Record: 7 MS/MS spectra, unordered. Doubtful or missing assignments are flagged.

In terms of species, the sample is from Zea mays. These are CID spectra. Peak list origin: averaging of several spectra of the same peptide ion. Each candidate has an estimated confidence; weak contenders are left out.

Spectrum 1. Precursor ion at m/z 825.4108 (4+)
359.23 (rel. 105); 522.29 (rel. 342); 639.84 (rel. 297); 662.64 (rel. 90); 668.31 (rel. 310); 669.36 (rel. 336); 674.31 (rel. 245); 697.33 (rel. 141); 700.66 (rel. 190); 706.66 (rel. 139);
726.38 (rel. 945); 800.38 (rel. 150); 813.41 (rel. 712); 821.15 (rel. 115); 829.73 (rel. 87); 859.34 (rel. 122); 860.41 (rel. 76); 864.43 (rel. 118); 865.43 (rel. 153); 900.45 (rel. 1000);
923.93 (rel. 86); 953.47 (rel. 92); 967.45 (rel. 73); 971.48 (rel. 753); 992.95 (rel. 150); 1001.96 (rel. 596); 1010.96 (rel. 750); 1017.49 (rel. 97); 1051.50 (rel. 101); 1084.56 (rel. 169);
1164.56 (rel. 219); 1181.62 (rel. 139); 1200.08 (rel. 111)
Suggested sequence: FTNAC[Carbamidomethyl]QHPVWVGALHGASSPPLASSGFYLAR
Match probability: 90%
Theoretical neutral mass: 3297.6142 Da
Peak assignments:
359.23 (rel. 105) "y3"; 522.29 (rel. 342) "y4"; 639.84 (rel. 297) "y12²⁺"; 662.64 (rel. 90) "unassigned"; 668.31 (rel. 310) "unassigned"; 669.36 (rel. 336) "y5"; 674.31 (rel. 245) "b19³⁺"; 697.33 (rel. 141) "unassigned"; 700.66 (rel. 190) "unassigned"; 706.66 (rel. 139) "b20³⁺";
726.38 (rel. 945) "y6"; 800.38 (rel. 150) "b23³⁺"; 813.41 (rel. 712) "y7"; 821.15 (rel. 115) "prec-NH3⁴⁺"; 829.73 (rel. 87) "unassigned"; 859.34 (rel. 122) "b7"; 860.41 (rel. 76) "unassigned"; 864.43 (rel. 118) "unassigned"; 865.43 (rel. 153) "unassigned"; 900.45 (rel. 1000) "y8";
923.93 (rel. 86) "b17²⁺"; 953.47 (rel. 92) "y9-H2O"; 967.45 (rel. 73) "b18²⁺"; 971.48 (rel. 753) "y9"; 992.95 (rel. 150) "unassigned"; 1001.96 (rel. 596) "b19-H2O²⁺"; 1010.96 (rel. 750) "b19²⁺"; 1017.49 (rel. 97) "y29³⁺"; 1051.50 (rel. 101) "unassigned"; 1084.56 (rel. 169) "y10";
1164.56 (rel. 219) "b22²⁺"; 1181.62 (rel. 139) "y11"; 1200.08 (rel. 111) "b23²⁺"

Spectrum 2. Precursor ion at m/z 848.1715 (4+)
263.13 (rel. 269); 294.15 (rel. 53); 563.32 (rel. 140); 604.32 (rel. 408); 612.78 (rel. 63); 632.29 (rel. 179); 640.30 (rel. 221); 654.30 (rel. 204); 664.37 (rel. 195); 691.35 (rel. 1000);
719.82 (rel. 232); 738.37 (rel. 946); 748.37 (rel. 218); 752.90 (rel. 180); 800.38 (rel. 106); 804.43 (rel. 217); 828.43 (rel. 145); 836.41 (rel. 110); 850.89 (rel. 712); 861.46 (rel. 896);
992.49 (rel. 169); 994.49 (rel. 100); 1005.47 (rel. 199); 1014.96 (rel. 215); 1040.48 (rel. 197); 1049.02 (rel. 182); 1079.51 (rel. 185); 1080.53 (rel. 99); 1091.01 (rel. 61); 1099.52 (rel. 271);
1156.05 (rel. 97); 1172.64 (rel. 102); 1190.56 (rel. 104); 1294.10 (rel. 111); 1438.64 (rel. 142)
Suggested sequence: GHVVAVTGDGTNDAPALHEADIGLSMGISGTEVAK
Match probability: 90%
Theoretical neutral mass: 3388.6569 Da
Peak assignments:
263.13 (rel. 269) "unassigned"; 294.15 (rel. 53) "b3"; 563.32 (rel. 140) "b6"; 604.32 (rel. 408) "y6"; 612.78 (rel. 63) "unassigned"; 632.29 (rel. 179) "unassigned"; 640.30 (rel. 221) "unassigned"; 654.30 (rel. 204) "unassigned"; 664.37 (rel. 195) "b7"; 691.35 (rel. 1000) "y7";
719.82 (rel. 232) "unassigned"; 738.37 (rel. 946) "unassigned"; 748.37 (rel. 218) "unassigned"; 752.90 (rel. 180) "unassigned"; 800.38 (rel. 106) "unassigned"; 804.43 (rel. 217) "y8"; 828.43 (rel. 145) "unassigned"; 836.41 (rel. 110) "b9"; 850.89 (rel. 712) "unassigned"; 861.46 (rel. 896) "y9";
992.49 (rel. 169) "y10"; 994.49 (rel. 100) "b11"; 1005.47 (rel. 199) "b21-H2O²⁺"; 1014.96 (rel. 215) "unassigned"; 1040.48 (rel. 197) "unassigned"; 1049.02 (rel. 182) "unassigned"; 1079.51 (rel. 185) "y11"; 1080.53 (rel. 99) "y11 iso1"; 1091.01 (rel. 61) "b23-NH3²⁺"; 1099.52 (rel. 271) "b23²⁺";
1156.05 (rel. 97) "b24²⁺"; 1172.64 (rel. 102) "unassigned"; 1190.56 (rel. 104) "b25-H2O²⁺"; 1294.10 (rel. 111) "unassigned"; 1438.64 (rel. 142) "unassigned"

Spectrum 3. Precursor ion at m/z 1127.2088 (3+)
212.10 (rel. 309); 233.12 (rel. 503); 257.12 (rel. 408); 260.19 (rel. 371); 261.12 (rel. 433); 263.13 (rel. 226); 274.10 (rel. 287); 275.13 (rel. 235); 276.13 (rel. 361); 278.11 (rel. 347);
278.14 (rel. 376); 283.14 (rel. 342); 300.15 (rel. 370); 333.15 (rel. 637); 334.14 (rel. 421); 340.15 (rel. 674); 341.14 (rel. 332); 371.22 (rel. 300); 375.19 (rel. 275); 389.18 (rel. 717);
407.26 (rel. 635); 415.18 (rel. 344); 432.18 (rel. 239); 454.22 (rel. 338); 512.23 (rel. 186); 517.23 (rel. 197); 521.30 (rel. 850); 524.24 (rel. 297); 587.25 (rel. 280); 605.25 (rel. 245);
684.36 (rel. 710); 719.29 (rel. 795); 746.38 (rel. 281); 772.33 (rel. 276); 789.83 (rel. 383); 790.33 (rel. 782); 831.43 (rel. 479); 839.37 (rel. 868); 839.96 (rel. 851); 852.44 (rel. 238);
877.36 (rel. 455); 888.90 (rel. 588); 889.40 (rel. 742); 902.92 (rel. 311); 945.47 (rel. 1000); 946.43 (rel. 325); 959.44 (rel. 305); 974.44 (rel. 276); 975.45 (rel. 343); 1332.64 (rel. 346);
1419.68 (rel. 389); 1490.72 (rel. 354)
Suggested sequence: GQFADAEASWSELEGVVLASSNSVNFYNFLK
Match probability: 90%
Theoretical neutral mass: 3378.6045 Da
Peak assignments:
212.10 (rel. 309) "unassigned"; 233.12 (rel. 503) "unassigned"; 257.12 (rel. 408) "unassigned"; 260.19 (rel. 371) "y2"; 261.12 (rel. 433) "unassigned"; 263.13 (rel. 226) "unassigned"; 274.10 (rel. 287) "unassigned"; 275.13 (rel. 235) "unassigned"; 276.13 (rel. 361) "unassigned"; 278.11 (rel. 347) "unassigned";
278.14 (rel. 376) "unassigned"; 283.14 (rel. 342) "unassigned"; 300.15 (rel. 370) "LEG internal"; 333.15 (rel. 637) "b3"; 334.14 (rel. 421) "FAD internal"; 340.15 (rel. 674) "unassigned"; 341.14 (rel. 332) "unassigned"; 371.22 (rel. 300) "VLAS internal"; 375.19 (rel. 275) "unassigned"; 389.18 (rel. 717) "unassigned";
407.26 (rel. 635) "y3"; 415.18 (rel. 344) "unassigned"; 432.18 (rel. 239) "ASWS internal"; 454.22 (rel. 338) "unassigned"; 512.23 (rel. 186) "unassigned"; 517.23 (rel. 197) "unassigned"; 521.30 (rel. 850) "y4"; 524.24 (rel. 297) "unassigned"; 587.25 (rel. 280) "unassigned"; 605.25 (rel. 245) "unassigned";
684.36 (rel. 710) "y5"; 719.29 (rel. 795) "b7"; 746.38 (rel. 281) "unassigned"; 772.33 (rel. 276) "b8-H2O"; 789.83 (rel. 383) "unassigned"; 790.33 (rel. 782) "b8"; 831.43 (rel. 479) "y6"; 839.37 (rel. 868) "unassigned"; 839.96 (rel. 851) "unassigned"; 852.44 (rel. 238) "unassigned";
877.36 (rel. 455) "b9"; 888.90 (rel. 588) "unassigned"; 889.40 (rel. 742) "unassigned"; 902.92 (rel. 311) "unassigned"; 945.47 (rel. 1000) "y7"; 946.43 (rel. 325) "unassigned"; 959.44 (rel. 305) "unassigned"; 974.44 (rel. 276) "unassigned"; 975.45 (rel. 343) "unassigned"; 1332.64 (rel. 346) "y11";
1419.68 (rel. 389) "y12"; 1490.72 (rel. 354) "y13"

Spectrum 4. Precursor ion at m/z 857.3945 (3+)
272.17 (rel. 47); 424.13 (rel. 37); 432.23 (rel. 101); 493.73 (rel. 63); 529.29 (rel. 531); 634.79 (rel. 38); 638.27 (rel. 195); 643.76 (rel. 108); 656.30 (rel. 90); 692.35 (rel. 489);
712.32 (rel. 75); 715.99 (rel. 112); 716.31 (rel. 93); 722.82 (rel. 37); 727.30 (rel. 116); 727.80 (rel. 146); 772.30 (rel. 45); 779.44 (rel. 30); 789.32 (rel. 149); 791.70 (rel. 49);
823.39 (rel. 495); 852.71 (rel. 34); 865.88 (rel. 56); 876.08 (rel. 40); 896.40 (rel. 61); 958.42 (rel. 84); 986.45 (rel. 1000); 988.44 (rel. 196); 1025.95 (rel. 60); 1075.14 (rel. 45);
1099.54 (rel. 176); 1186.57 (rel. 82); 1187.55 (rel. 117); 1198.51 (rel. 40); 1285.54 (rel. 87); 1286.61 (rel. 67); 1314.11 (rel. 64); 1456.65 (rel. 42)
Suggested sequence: GPDGNTIGPSMGNSWIYMYPN[Deamidated]GLK
Match probability: 90%
Theoretical neutral mass: 2569.1617 Da
Peak assignments:
272.17 (rel. 47) "unassigned"; 424.13 (rel. 37) "b5-NH3"; 432.23 (rel. 101) "y4"; 493.73 (rel. 63) "y8²⁺"; 529.29 (rel. 531) "y5"; 634.79 (rel. 38) "y10-NH3²⁺"; 638.27 (rel. 195) "b7-NH3"; 643.76 (rel. 108) "unassigned"; 656.30 (rel. 90) "unassigned"; 692.35 (rel. 489) "y6";
712.32 (rel. 75) "b8"; 715.99 (rel. 112) "unassigned"; 716.31 (rel. 93) "unassigned"; 722.82 (rel. 37) "unassigned"; 727.30 (rel. 116) "unassigned"; 727.80 (rel. 146) "unassigned"; 772.30 (rel. 45) "unassigned"; 779.44 (rel. 30) "unassigned"; 789.32 (rel. 149) "unassigned"; 791.70 (rel. 49) "unassigned";
823.39 (rel. 495) "y7"; 852.71 (rel. 34) "unassigned"; 865.88 (rel. 56) "unassigned"; 876.08 (rel. 40) "unassigned"; 896.40 (rel. 61) "b10"; 958.42 (rel. 84) "y17²⁺"; 986.45 (rel. 1000) "y8"; 988.44 (rel. 196) "unassigned"; 1025.95 (rel. 60) "unassigned"; 1075.14 (rel. 45) "unassigned";
1099.54 (rel. 176) "y9"; 1186.57 (rel. 82) "unassigned"; 1187.55 (rel. 117) "unassigned"; 1198.51 (rel. 40) "b13"; 1285.54 (rel. 87) "b14"; 1286.61 (rel. 67) "unassigned"; 1314.11 (rel. 64) "unassigned"; 1456.65 (rel. 42) "unassigned"

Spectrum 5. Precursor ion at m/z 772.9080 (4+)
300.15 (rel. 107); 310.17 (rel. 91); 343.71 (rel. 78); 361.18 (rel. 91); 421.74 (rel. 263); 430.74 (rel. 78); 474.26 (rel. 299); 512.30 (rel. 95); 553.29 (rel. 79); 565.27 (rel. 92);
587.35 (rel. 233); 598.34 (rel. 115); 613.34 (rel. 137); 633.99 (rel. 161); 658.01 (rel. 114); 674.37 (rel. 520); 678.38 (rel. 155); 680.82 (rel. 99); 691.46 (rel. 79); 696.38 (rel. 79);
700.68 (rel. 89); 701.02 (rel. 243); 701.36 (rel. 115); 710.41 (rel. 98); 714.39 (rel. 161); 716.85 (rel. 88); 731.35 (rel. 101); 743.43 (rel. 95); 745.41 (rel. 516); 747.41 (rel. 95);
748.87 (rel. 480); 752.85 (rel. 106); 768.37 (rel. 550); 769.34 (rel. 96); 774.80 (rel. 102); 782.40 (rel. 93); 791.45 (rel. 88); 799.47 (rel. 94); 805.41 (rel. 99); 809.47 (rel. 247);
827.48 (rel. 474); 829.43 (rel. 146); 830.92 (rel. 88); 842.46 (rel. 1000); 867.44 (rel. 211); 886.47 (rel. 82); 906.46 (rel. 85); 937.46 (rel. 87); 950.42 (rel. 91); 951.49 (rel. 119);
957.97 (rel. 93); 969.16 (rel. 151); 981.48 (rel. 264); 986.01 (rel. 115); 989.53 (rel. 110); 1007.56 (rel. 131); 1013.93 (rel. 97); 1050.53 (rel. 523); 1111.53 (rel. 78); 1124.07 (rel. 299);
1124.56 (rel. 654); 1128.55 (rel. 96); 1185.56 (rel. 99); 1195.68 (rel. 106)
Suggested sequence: GKPGYEHLSDPLHILIEAEFPASIIDAR
Match probability: 90%
Theoretical neutral mass: 3087.6029 Da
Peak assignments:
300.15 (rel. 107) "IDA internal"; 310.17 (rel. 91) "unassigned"; 343.71 (rel. 78) "unassigned"; 361.18 (rel. 91) "y3"; 421.74 (rel. 263) "y8²⁺"; 430.74 (rel. 78) "unassigned"; 474.26 (rel. 299) "y4"; 512.30 (rel. 95) "unassigned"; 553.29 (rel. 79) "b15³⁺"; 565.27 (rel. 92) "unassigned";
587.35 (rel. 233) "y5"; 598.34 (rel. 115) "unassigned"; 613.34 (rel. 137) "unassigned"; 633.99 (rel. 161) "b17³⁺"; 658.01 (rel. 114) "unassigned"; 674.37 (rel. 520) "y6"; 678.38 (rel. 155) "unassigned"; 680.82 (rel. 99) "unassigned"; 691.46 (rel. 79) "unassigned"; 696.38 (rel. 79) "unassigned";
700.68 (rel. 89) "b19³⁺"; 701.02 (rel. 243) "unassigned"; 701.36 (rel. 115) "unassigned"; 710.41 (rel. 98) "unassigned"; 714.39 (rel. 161) "unassigned"; 716.85 (rel. 88) "unassigned"; 731.35 (rel. 101) "unassigned"; 743.43 (rel. 95) "unassigned"; 745.41 (rel. 516) "y7"; 747.41 (rel. 95) "unassigned";
748.87 (rel. 480) "unassigned"; 752.85 (rel. 106) "unassigned"; 768.37 (rel. 550) "unassigned"; 769.34 (rel. 96) "b7"; 774.80 (rel. 102) "unassigned"; 782.40 (rel. 93) "unassigned"; 791.45 (rel. 88) "unassigned"; 799.47 (rel. 94) "unassigned"; 805.41 (rel. 99) "unassigned"; 809.47 (rel. 247) "unassigned";
827.48 (rel. 474) "unassigned"; 829.43 (rel. 146) "b15²⁺"; 830.92 (rel. 88) "unassigned"; 842.46 (rel. 1000) "y8"; 867.44 (rel. 211) "unassigned"; 886.47 (rel. 82) "unassigned"; 906.46 (rel. 85) "unassigned"; 937.46 (rel. 87) "unassigned"; 950.42 (rel. 91) "unassigned"; 951.49 (rel. 119) "unassigned";
957.97 (rel. 93) "unassigned"; 969.16 (rel. 151) "unassigned"; 981.48 (rel. 264) "unassigned"; 986.01 (rel. 115) "b18²⁺"; 989.53 (rel. 110) "y9"; 1007.56 (rel. 131) "unassigned"; 1013.93 (rel. 97) "unassigned"; 1050.53 (rel. 523) "b19²⁺"; 1111.53 (rel. 78) "unassigned"; 1124.07 (rel. 299) "b20²⁺";
1124.56 (rel. 654) "b20²⁺ iso1"; 1128.55 (rel. 96) "unassigned"; 1185.56 (rel. 99) "unassigned"; 1195.68 (rel. 106) "unassigned"

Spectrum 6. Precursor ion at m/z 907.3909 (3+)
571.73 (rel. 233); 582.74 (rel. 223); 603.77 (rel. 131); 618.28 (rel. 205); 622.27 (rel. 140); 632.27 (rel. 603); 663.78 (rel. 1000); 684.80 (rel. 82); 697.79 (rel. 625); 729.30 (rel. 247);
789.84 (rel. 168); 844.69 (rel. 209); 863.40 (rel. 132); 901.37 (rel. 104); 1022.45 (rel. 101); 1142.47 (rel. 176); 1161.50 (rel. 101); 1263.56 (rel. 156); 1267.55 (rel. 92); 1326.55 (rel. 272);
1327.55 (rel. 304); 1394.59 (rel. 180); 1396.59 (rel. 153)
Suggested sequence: GMPDPGMHNVGAVMPSPYEMGGMAMR
Match probability: 60%
Peak assignments:
571.73 (rel. 233) "y10²⁺"; 582.74 (rel. 223) "b12²⁺"; 603.77 (rel. 131) "unassigned"; 618.28 (rel. 205) "unassigned"; 622.27 (rel. 140) "y6"; 632.27 (rel. 603) "b13²⁺"; 663.78 (rel. 1000) "y12²⁺"; 684.80 (rel. 82) "unassigned"; 697.79 (rel. 625) "b14²⁺"; 729.30 (rel. 247) "y13²⁺";
789.84 (rel. 168) "b16²⁺"; 844.69 (rel. 209) "y24³⁺"; 863.40 (rel. 132) "unassigned"; 901.37 (rel. 104) "prec-H2O³⁺"; 1022.45 (rel. 101) "unassigned"; 1142.47 (rel. 176) "y10"; 1161.50 (rel. 101) "unassigned"; 1263.56 (rel. 156) "b13"; 1267.55 (rel. 92) "unassigned"; 1326.55 (rel. 272) "y12";
1327.55 (rel. 304) "y12 iso1"; 1394.59 (rel. 180) "b14"; 1396.59 (rel. 153) "unassigned"

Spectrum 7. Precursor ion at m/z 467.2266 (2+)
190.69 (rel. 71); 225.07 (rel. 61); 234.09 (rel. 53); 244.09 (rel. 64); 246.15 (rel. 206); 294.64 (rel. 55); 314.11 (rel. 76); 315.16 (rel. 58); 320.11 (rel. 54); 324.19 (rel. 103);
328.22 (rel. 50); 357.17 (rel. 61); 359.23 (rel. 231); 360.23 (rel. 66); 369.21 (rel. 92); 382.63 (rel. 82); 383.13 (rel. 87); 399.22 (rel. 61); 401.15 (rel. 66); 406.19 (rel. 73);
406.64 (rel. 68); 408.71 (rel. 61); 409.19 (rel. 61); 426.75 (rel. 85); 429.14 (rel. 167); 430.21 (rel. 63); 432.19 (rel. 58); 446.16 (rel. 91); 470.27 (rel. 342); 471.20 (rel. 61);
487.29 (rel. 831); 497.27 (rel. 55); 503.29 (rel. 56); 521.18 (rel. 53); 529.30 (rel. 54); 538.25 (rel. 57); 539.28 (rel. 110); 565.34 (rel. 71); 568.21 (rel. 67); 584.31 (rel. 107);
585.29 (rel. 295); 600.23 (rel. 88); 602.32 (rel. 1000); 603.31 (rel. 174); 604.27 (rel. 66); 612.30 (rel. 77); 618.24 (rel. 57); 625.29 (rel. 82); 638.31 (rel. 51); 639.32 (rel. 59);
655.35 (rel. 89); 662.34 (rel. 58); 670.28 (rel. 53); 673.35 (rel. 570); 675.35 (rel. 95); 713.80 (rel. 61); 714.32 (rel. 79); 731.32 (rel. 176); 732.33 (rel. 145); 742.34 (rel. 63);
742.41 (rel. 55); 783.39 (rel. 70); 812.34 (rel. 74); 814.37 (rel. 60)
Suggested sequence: EMADQIAR
Match probability: 99%
Theoretical neutral mass: 932.4386 Da
Peak assignments:
190.69 (rel. 71) "unassigned"; 225.07 (rel. 61) "unassigned"; 234.09 (rel. 53) "unassigned"; 244.09 (rel. 64) "DQ internal"; 246.15 (rel. 206) "unassigned"; 294.64 (rel. 55) "unassigned"; 314.11 (rel. 76) "b3-H2O"; 315.16 (rel. 58) "unassigned"; 320.11 (rel. 54) "unassigned"; 324.19 (rel. 103) "unassigned";
328.22 (rel. 50) "unassigned"; 357.17 (rel. 61) "DQI internal"; 359.23 (rel. 231) "y3"; 360.23 (rel. 66) "unassigned"; 369.21 (rel. 92) "unassigned"; 382.63 (rel. 82) "unassigned"; 383.13 (rel. 87) "unassigned"; 399.22 (rel. 61) "unassigned"; 401.15 (rel. 66) "unassigned"; 406.19 (rel. 73) "unassigned";
406.64 (rel. 68) "unassigned"; 408.71 (rel. 61) "unassigned"; 409.19 (rel. 61) "unassigned"; 426.75 (rel. 85) "unassigned"; 429.14 (rel. 167) "b4-H2O"; 430.21 (rel. 63) "unassigned"; 432.19 (rel. 58) "unassigned"; 446.16 (rel. 91) "MADQ internal"; 470.27 (rel. 342) "y4-NH3"; 471.20 (rel. 61) "unassigned";
487.29 (rel. 831) "y4"; 497.27 (rel. 55) "unassigned"; 503.29 (rel. 56) "unassigned"; 521.18 (rel. 53) "unassigned"; 529.30 (rel. 54) "unassigned"; 538.25 (rel. 57) "unassigned"; 539.28 (rel. 110) "unassigned"; 565.34 (rel. 71) "unassigned"; 568.21 (rel. 67) "unassigned"; 584.31 (rel. 107) "y5-H2O";
585.29 (rel. 295) "y5-NH3"; 600.23 (rel. 88) "unassigned"; 602.32 (rel. 1000) "y5"; 603.31 (rel. 174) "y5 iso1"; 604.27 (rel. 66) "unassigned"; 612.30 (rel. 77) "unassigned"; 618.24 (rel. 57) "unassigned"; 625.29 (rel. 82) "unassigned"; 638.31 (rel. 51) "unassigned"; 639.32 (rel. 59) "unassigned";
655.35 (rel. 89) "unassigned"; 662.34 (rel. 58) "unassigned"; 670.28 (rel. 53) "b6-H2O"; 673.35 (rel. 570) "y6"; 675.35 (rel. 95) "unassigned"; 713.80 (rel. 61) "unassigned"; 714.32 (rel. 79) "unassigned"; 731.32 (rel. 176) "unassigned"; 732.33 (rel. 145) "unassigned"; 742.34 (rel. 63) "unassigned";
742.41 (rel. 55) "unassigned"; 783.39 (rel. 70) "unassigned"; 812.34 (rel. 74) "unassigned"; 814.37 (rel. 60) "unassigned"